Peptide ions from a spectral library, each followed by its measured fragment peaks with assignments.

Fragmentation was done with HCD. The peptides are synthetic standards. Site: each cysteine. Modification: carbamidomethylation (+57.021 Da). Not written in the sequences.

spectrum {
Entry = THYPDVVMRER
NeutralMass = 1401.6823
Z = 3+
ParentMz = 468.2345
# mz;rel. int.;annotation
108.055;1.9;
110.071;35.9;imm H
112.087;5.2;imm R-NH3
119.049;3.0;
120.081;2.3;
122.071;8.1;
129.102;11.4;
130.087;3.1;
136.076;60.1;imm Y
138.066;4.3;
147.044;5.2;
147.113;4.4;
150.066;5.5;
158.092;2.3;y1-NH3
166.061;11.6;
166.097;3.6;
167.093;27.2;
171.149;4.1;int. VV-CO
175.119;24.2;y1
178.061;5.5;
181.097;6.2;
185.092;6.9;int. PD-CO
187.145;3.3;
193.108;6.7;
195.088;35.3;
199.144;2.7;int. VV
204.077;5.8;
211.119;8.6;a2
213.087;22.6;int. PD
221.104;9.8;b2-H2O
222.087;17.3;
228.113;3.3;
233.128;4.1;int. YP-CO
239.114;65.8;b2
249.160;5.2;
261.123;2.4;int. YP
266.162;4.5;
273.134;19.5;int. HY-CO
277.154;2.2;
284.161;1.9;
286.150;1.8;y2-H2O
292.128;2.1;
296.155;1.8;y4²⁺
301.129;12.3;int. HY
304.161;5.1;y2
308.172;3.4;
312.155;12.8;int. PDV
338.160;2.8;
345.690;3.0;y5²⁺
360.720;1.8;
371.239;2.4;
376.150;7.0;int. YPD
384.164;2.8;b3-H2O
386.710;1.9;y6-NH3²⁺
395.223;77.2;y6²⁺
402.177;16.1;b3
411.224;3.4;int. PDVV
434.552;6.0;y10³⁺
435.206;3.0;
443.237;4.8;y3-NH3
444.224;7.4;y7-NH3²⁺
447.221;2.4;
447.883;1.9;
452.737;11.0;y7²⁺
460.263;2.2;y3
471.247;2.1;
472.290;1.8;
492.751;10.3;y8-NH3²⁺
501.263;100.0;y8²⁺
531.266;3.0;
534.268;2.5;
549.283;2.6;
562.822;3.1;
574.276;25.9;y4-NH3
582.373;3.3;
582.795;57.0;y9²⁺
587.333;1.9;
591.305;6.3;y4
615.330;2.9;
630.337;3.1;
633.338;4.2;
648.342;2.5;
673.345;18.6;y5-NH3
690.371;5.3;y5
698.367;2.6;int. PDVVMR
719.428;2.3;
729.408;2.6;
748.374;2.9;
772.414;9.7;y6-NH3
789.445;2.9;y6
799.408;3.1;
827.409;3.8;
844.435;4.8;
845.421;7.2;
862.444;2.7;
887.439;14.8;y7-NH3
904.467;4.2;y7
962.479;2.5;
984.496;4.4;y8-NH3
1001.515;2.1;y8
}
Est. probability: 99%

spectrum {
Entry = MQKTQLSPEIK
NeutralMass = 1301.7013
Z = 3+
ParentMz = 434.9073
# mz;rel. int.;annotation
120.081;5.3;
129.102;32.3;y1-H2O
130.086;11.7;y1-NH3
147.113;24.1;y1
149.074;11.0;
185.092;3.0;int. SP
191.118;4.1;
199.108;3.0;int. PE-CO
201.123;2.3;int. LS
222.124;2.3;
227.103;19.5;int. PE
230.113;4.4;int. TQ
239.150;11.2;
240.134;14.1;
242.186;6.0;y2-H2O
243.080;6.1;b2-NH3
243.650;12.8;y4²⁺
257.163;2.8;int. QK
260.107;13.9;b2
260.197;56.8;y2
286.647;4.6;
287.168;5.0;y5²⁺
291.638;5.5;
295.159;2.5;
300.644;3.4;b5-NH3²⁺
310.183;2.4;
314.134;7.6;int. SPE
334.183;2.7;
334.674;2.4;
340.187;9.3;int. PEI
341.184;4.6;
343.191;8.9;
351.703;8.8;
357.186;3.1;b6-NH3²⁺
358.207;5.4;int. QKT
365.700;3.0;b6²⁺
371.225;4.6;y3-H2O
377.700;3.0;
378.196;2.3;
386.706;4.0;
389.242;3.3;y3
391.697;2.8;
395.220;5.3;
399.228;2.9;y7-NH3²⁺
400.211;3.1;b7-H2O²⁺
409.214;4.8;b7²⁺
413.234;2.5;
417.554;2.2;
418.907;18.0;
423.229;11.8;
423.560;12.4;
427.218;5.9;int. LSPE
429.233;12.3;p-NH3³⁺
458.260;2.2;y8²⁺
468.216;3.8;
469.237;3.5;
471.302;2.4;
486.292;73.2;y4
489.250;2.7;b4
498.259;3.5;
499.230;2.3;
513.313;3.6;
513.806;5.6;
522.311;43.2;y9²⁺
529.281;3.3;
530.230;3.3;
541.758;6.4;
554.329;3.0;
555.317;5.0;y5-H2O
558.328;4.1;
560.306;3.2;
568.330;4.3;
568.821;12.6;
573.324;56.7;y5
577.333;61.1;y10-H2O²⁺
577.828;100.0;y10-NH3²⁺
582.333;5.8;
586.337;32.6;y10²⁺
591.332;4.0;
604.828;4.2;
615.294;4.2;
617.308;7.3;b5
651.347;2.8;
668.379;3.6;
669.370;3.5;
686.411;22.3;y6
704.341;2.7;
730.391;3.4;b6
784.419;5.2;
797.445;3.8;y7-NH3
798.378;2.6;
799.405;2.4;
814.468;6.8;y7
817.424;4.0;b7
894.463;2.6;
895.454;4.8;
897.504;3.5;y8-H2O
912.469;2.2;
915.514;21.4;y8
1008.533;2.3;
}
Est. probability: 99%